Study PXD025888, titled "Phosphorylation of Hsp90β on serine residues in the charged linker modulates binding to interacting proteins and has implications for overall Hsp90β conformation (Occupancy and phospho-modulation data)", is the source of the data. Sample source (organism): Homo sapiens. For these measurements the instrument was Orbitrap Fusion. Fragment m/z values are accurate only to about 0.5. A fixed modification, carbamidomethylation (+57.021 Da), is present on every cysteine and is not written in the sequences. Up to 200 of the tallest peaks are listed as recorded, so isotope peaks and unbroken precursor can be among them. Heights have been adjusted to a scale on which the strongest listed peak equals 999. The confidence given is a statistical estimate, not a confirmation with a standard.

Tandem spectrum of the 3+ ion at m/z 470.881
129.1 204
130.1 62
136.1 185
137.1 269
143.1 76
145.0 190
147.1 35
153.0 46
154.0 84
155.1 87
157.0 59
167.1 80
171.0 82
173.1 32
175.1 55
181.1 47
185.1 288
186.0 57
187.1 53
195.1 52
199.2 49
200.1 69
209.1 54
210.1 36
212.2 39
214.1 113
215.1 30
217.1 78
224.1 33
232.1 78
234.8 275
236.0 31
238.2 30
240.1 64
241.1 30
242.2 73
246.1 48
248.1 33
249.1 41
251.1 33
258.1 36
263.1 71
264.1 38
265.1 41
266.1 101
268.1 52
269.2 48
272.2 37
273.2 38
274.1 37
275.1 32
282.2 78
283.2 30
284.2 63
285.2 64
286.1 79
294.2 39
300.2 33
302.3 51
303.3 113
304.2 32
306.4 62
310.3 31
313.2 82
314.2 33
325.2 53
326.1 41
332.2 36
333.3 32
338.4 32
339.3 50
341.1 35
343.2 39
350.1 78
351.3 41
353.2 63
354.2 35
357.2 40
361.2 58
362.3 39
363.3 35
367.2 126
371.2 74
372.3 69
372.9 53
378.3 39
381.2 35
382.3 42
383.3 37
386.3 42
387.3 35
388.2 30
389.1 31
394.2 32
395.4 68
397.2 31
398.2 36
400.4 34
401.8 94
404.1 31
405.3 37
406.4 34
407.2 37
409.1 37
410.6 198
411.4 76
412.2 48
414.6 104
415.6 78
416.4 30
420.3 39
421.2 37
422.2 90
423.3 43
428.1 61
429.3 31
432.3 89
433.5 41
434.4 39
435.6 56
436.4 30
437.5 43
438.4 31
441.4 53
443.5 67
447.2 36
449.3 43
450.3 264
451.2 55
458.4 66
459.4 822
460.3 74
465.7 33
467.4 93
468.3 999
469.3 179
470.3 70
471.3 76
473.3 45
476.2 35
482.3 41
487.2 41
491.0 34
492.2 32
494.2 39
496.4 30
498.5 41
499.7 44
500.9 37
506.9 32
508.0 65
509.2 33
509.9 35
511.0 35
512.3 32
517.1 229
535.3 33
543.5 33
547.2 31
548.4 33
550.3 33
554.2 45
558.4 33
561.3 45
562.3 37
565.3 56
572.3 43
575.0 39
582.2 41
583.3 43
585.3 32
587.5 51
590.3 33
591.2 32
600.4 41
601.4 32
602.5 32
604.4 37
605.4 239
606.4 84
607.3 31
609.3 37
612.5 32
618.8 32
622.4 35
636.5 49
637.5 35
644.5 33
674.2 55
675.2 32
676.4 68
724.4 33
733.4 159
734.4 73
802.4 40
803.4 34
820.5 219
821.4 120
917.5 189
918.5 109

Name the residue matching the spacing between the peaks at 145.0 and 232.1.
A residue mass of 87.0, that of serine (S), matches the observed gap of 87.1.

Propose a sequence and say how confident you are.
SGSM(ox)DPSGAHPSVR(+10) (confidence 99%)

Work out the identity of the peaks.
145.0 b_2 | 167.1 y_1-H2O | 185.1 y_1 | 214.1 b_3-H2O | 232.1 b_3 | 234.8 y_4^2 | 266.1 y_2-H2O | 284.2 y_2 | 303.3 y_5^2 | 367.2 y_7^2 | 401.8 y_8-H2O^2 | 410.6 y_8^2 | 450.3 y_4-H2O or y_9-H2O^2 | 459.4 y_9^2 | 468.3 y_4 | 469.3 y_4 13C | 517.1 y_10^2 | 605.4 y_5 | 606.4 y_5 13C | 676.4 y_6 | 733.4 y_7 | 734.4 y_7 13C | 820.5 y_8 | 821.4 y_8 13C | 917.5 y_9 | 918.5 y_9 13C

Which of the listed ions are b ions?
b2 and b3.

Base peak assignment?
The peak at m/z 468.3 is assigned to y_4, which represents the last 4 residues (PSVR), charge 1+.

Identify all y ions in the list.
y1, y2, y4, y5, y6, y7, y8, y9 and y10.